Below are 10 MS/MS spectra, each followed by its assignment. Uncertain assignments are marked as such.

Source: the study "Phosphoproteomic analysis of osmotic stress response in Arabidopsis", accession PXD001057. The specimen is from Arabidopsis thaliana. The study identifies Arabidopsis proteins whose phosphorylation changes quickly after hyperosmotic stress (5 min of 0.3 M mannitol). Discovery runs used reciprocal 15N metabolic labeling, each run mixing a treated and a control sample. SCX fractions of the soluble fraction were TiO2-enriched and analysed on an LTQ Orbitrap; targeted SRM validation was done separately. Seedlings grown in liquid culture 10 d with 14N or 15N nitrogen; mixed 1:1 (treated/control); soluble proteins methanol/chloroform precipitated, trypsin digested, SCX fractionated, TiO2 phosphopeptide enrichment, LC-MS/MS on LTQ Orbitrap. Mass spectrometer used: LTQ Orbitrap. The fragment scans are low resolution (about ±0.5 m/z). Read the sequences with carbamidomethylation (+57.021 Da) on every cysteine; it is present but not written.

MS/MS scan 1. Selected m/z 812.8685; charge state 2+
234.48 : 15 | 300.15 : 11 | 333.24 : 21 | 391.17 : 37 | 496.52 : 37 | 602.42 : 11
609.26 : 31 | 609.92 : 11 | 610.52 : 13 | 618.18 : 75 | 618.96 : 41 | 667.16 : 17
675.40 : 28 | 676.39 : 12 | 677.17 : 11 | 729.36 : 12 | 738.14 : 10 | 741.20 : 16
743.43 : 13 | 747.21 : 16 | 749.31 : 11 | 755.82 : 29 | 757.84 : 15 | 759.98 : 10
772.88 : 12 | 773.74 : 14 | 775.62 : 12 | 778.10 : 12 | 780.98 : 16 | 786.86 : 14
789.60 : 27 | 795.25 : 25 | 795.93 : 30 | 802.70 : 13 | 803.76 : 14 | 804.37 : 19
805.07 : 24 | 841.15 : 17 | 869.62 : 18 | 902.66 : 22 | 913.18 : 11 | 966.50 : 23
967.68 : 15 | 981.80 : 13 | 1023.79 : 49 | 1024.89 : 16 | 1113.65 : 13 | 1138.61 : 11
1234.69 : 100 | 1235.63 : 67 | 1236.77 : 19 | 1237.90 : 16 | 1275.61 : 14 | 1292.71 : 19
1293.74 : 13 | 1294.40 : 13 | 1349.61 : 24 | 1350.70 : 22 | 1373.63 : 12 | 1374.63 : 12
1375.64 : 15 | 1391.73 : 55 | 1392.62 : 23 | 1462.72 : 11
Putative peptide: NCDPN[+0.9840]GPLM[+15.9949]LYVSK - strong; N[+0.9840]CDPNGPLM[+15.9949]LYVSK - very weak
The doubt is over which residue is modified.
Share of listed intensity explained: 33% | Bonds covered: 9 of 13 | Taxon: Arabidopsis thaliana | Observed mass: 1623.722 Da
Ion assignments, taking the likeliest candidate:
- 333.24: y_3
- 496.52: y_4
- 602.42: b_5
- 609.26: y_5
- 618.18: y_11++
- 803.76: p-H2O++
- 869.62: y_7
- 966.50: y_8
- 967.68: y_8 iso1
- 1023.79: y_9
- 1024.89: y_9 iso1
- 1138.61: y_10
- 1275.61: b_11-NH3
- 1292.71: b_11
- 1293.74: b_11 iso1
- 1373.63: b_12-H2O
- 1391.73: b_12
- 1392.62: b_12 iso1

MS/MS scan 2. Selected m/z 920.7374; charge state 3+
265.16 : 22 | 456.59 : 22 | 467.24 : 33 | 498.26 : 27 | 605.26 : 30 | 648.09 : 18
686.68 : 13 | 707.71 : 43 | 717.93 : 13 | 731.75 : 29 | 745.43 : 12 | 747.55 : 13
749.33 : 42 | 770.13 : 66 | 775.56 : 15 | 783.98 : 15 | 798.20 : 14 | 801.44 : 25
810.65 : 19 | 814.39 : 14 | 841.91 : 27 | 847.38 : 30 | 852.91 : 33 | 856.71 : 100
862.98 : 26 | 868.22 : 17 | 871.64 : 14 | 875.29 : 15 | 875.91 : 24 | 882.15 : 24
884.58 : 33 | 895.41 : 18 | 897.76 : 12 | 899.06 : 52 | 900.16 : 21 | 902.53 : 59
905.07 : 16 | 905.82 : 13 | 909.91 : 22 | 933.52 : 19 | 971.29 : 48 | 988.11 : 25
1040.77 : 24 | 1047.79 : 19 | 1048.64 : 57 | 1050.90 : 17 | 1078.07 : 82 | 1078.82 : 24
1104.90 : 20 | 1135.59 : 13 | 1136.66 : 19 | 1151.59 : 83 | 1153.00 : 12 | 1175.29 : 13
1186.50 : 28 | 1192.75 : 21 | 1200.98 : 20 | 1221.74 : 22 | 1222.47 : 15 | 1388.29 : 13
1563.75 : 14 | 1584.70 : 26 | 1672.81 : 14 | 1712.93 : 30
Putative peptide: no confident match
Observed mass: 2759.190 Da

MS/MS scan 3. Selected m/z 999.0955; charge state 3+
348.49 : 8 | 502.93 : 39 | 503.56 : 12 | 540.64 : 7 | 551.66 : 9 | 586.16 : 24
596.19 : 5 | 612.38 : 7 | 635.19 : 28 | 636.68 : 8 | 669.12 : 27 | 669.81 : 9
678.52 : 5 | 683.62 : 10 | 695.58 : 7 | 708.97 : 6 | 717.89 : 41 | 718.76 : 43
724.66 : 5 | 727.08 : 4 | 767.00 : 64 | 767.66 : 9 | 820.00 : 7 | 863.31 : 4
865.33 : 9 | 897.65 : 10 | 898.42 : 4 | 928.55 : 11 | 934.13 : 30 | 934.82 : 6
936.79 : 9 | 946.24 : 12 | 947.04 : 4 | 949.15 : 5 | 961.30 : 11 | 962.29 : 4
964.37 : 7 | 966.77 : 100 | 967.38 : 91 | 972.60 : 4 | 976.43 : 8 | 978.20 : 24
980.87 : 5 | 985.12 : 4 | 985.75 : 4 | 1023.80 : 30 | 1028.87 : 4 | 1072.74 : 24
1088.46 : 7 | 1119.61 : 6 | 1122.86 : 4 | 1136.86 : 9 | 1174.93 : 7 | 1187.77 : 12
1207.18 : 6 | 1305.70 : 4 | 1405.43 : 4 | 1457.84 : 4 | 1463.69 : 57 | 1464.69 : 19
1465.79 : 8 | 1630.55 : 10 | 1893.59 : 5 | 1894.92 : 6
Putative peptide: [+42.0106]-M[+15.9949]DYQQKPPQSSDPS[+79.9663]PS[+79.9663]PPDRPPGIR - very strong
Share of listed intensity explained: 50% | Bonds covered: 8 of 24 | Taxon: Arabidopsis thaliana | Observed mass: 2994.265 Da
Ion assignments:
- 348.49: y_6++
- 502.93: y_9++
- 586.16: y_11-H3PO4++ or y_10++
- 596.19: b_4
- 635.19: y_11++
- 669.81: y_12-H3PO4++
- 678.52: y_6-NH3
- 695.58: y_6
- 718.76: y_12++
- 767.00: y_13++
- 865.33: y_23-H3PO4+++
- 966.77: p-H3PO4+++
- 1023.80: y_18++ or y_19-H3PO4++
- 1072.74: y_19++
- 1136.86: y_20++
- 1305.70: b_23-H3PO4++
- 1463.69: b_12
- 1464.69: b_12 iso1
- 1893.59: b_16-H3PO4

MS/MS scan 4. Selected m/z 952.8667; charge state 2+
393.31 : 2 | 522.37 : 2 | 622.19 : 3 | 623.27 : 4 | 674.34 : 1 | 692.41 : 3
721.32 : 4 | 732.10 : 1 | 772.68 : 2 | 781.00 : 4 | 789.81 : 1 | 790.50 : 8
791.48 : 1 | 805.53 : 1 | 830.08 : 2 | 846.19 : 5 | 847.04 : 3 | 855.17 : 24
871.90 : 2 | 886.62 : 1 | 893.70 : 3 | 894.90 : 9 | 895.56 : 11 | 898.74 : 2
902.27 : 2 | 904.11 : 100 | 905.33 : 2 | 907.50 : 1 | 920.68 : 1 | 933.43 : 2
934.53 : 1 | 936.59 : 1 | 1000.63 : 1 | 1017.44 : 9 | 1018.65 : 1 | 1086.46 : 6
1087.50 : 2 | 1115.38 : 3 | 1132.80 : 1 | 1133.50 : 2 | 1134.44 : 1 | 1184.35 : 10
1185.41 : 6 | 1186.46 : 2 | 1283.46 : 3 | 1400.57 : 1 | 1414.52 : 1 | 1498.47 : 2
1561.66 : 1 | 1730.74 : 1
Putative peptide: VFCSQVS[+79.9663]NLS[+79.9663]TEM[+15.9949]AR - strong
Share of listed intensity explained: 63% | Bonds covered: 7 of 14 | Taxon: Arabidopsis thaliana | Observed mass: 1903.719 Da
Ion assignments:
- 393.31: y_3
- 622.19: b_5
- 623.27: y_5
- 692.41: y_6-H3PO4
- 721.32: b_6
- 781.00: y_13-H3PO4++
- 790.50: b_7-H3PO4 or y_6
- 830.08: y_13++
- 904.11: p-H3PO4++
- 1017.44: y_8 or b_9-H3PO4
- 1086.46: y_9-H3PO4
- 1115.38: b_9
- 1184.35: y_9
- 1283.46: y_10
- 1400.57: y_12-H3PO4
- 1414.52: b_12-H3PO4
- 1498.47: y_12
- 1561.66: b_13-H3PO4

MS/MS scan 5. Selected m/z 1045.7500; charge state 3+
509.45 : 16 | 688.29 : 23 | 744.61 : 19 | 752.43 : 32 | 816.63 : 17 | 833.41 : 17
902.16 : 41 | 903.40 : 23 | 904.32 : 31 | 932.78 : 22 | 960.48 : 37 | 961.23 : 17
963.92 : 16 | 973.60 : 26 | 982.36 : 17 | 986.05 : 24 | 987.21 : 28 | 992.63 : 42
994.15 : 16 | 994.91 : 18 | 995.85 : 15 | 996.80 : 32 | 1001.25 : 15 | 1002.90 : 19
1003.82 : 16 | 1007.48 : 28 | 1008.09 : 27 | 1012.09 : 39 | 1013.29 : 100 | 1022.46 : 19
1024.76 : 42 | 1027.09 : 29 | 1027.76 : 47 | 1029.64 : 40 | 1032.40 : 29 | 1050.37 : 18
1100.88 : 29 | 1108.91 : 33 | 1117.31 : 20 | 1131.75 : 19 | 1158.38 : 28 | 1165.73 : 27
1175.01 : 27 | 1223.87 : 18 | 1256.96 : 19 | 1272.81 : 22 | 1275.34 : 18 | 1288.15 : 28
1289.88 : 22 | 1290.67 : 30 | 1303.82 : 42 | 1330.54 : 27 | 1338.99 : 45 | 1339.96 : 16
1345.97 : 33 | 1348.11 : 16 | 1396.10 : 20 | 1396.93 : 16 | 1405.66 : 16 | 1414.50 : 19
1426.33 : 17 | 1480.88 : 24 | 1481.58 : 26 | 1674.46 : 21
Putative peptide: SAANDTEMDDDS[+79.9663]GN[+0.9840]EKAGDDLSQDEIGVR - very strong
Share of listed intensity explained: 29% | Bonds covered: 11 of 28 | Observed mass: 3134.228 Da
Ion assignments:
- 688.29: y_6
- 902.16: y_17++
- 986.05: y_18++
- 1002.90: b_19++
- 1013.29: p-H3PO4+++
- 1032.40: b_10-H2O
- 1050.37: b_10
- 1100.88: y_20++
- 1117.31: b_21++
- 1131.75: y_10
- 1158.38: y_21++
- 1175.01: y_22-H3PO4++
- 1223.87: y_22++
- 1303.82: y_12
- 1338.99: y_24++

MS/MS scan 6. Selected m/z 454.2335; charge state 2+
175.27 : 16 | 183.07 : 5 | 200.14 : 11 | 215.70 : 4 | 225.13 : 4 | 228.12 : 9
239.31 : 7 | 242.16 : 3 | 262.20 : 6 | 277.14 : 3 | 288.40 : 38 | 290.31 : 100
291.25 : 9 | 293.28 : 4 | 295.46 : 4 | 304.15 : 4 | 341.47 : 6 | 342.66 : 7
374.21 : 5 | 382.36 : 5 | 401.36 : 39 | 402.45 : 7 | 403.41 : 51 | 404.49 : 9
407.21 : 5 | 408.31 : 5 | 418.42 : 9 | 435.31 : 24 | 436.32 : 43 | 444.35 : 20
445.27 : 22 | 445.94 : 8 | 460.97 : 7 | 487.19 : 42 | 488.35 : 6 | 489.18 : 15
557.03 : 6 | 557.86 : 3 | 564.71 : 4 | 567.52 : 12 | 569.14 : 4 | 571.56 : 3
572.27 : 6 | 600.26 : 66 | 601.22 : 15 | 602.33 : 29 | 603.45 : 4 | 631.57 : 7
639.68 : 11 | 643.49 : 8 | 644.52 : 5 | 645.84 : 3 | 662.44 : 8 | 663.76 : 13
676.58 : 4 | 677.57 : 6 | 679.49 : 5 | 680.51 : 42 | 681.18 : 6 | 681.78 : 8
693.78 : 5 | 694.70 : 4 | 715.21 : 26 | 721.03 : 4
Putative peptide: unknown
Observed mass: 906.452 Da

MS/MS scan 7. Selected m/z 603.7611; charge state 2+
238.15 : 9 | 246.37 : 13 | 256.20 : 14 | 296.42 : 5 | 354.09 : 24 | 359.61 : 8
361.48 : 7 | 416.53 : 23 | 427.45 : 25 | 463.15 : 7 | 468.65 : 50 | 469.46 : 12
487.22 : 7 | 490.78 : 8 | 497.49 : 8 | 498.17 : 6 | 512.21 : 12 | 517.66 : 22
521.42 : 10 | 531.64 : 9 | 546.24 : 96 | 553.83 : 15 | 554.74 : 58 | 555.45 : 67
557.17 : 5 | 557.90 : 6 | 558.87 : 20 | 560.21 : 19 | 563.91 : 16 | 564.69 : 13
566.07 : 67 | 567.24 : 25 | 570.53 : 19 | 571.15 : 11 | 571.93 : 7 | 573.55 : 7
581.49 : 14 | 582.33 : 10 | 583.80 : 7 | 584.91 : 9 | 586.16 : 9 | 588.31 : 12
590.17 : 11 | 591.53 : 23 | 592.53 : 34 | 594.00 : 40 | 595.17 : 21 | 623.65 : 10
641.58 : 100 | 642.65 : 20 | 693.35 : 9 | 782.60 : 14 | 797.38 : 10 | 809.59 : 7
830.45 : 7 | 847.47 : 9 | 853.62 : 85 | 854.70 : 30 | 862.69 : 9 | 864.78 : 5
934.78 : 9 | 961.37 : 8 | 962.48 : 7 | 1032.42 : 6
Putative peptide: N[+0.9840]GT[+79.9663]PDPQGIAR - very strong
Share of listed intensity explained: 49% | Bonds covered: 7 of 10 | Taxon: Arabidopsis thaliana | Observed mass: 1205.508 Da
Ion assignments:
- 246.37: y_2
- 256.20: b_3-H3PO4
- 354.09: b_3
- 359.61: y_3
- 416.53: y_4
- 427.45: y_8++
- 546.24: y_10++
- 554.74: p-H3PO4++
- 566.07: b_5
- 567.24: b_5 iso1
- 641.58: y_6
- 642.65: y_6 iso1
- 693.35: b_7-H3PO4
- 830.45: b_8-H2O
- 853.62: y_8
- 854.70: y_8 iso1
- 961.37: b_9
- 1032.42: b_10

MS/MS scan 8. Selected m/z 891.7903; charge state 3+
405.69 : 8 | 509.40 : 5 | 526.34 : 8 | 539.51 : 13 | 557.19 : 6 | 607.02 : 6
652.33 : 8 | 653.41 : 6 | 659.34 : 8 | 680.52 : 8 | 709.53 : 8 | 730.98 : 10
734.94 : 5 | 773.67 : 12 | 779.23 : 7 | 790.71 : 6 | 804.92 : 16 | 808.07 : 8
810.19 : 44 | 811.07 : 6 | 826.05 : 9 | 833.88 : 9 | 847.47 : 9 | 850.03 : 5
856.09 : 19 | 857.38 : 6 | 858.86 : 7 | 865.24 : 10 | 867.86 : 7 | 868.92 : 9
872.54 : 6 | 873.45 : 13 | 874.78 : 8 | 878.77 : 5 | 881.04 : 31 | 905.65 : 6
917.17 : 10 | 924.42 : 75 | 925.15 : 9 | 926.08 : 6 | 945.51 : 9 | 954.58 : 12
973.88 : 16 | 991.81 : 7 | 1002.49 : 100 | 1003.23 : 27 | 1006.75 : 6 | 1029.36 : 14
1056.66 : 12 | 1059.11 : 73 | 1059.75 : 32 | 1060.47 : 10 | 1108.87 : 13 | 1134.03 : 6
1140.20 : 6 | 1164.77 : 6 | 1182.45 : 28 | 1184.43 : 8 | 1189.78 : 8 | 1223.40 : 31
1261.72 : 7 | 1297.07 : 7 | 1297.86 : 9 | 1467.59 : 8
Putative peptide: no confident match
Observed mass: 2672.349 Da

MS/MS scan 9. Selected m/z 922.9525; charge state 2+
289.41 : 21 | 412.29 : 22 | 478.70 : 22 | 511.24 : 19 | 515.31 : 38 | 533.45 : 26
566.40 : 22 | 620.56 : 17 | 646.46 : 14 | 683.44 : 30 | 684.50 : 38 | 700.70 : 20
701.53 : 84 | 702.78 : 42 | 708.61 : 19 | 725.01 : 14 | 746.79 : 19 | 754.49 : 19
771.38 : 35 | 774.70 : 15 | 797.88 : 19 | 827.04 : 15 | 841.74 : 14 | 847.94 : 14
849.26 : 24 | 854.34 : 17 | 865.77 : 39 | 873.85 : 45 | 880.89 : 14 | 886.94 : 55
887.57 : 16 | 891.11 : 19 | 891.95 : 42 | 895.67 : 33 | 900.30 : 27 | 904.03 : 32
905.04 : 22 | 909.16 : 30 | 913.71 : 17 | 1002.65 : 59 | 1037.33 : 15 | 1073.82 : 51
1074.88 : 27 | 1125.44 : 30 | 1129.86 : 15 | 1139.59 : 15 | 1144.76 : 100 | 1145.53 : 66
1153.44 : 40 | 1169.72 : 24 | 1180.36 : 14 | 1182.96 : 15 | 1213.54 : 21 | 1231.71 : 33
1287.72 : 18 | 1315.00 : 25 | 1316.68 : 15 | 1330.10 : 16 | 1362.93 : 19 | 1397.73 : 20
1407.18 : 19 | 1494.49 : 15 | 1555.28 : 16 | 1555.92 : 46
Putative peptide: no reliable match
Observed mass: 1843.890 Da

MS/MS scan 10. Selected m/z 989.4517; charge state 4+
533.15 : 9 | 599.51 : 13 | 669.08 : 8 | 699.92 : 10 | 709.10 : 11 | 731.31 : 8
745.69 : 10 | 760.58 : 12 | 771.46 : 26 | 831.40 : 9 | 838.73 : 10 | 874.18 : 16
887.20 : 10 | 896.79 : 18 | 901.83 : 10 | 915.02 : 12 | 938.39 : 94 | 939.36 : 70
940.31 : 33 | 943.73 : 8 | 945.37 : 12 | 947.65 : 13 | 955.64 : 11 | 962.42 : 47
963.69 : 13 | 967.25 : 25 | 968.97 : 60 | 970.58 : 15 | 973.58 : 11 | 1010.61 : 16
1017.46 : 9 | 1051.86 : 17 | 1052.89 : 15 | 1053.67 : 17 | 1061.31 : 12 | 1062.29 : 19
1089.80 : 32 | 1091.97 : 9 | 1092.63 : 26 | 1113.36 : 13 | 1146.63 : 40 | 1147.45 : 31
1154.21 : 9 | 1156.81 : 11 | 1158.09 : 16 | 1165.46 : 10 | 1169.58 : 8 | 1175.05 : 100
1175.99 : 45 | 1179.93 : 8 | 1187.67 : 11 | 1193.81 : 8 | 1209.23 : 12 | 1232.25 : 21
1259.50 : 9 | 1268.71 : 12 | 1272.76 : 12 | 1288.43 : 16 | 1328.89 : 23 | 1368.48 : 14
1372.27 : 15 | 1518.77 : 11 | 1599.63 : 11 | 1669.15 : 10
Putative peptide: none found
Observed mass: 3953.778 Da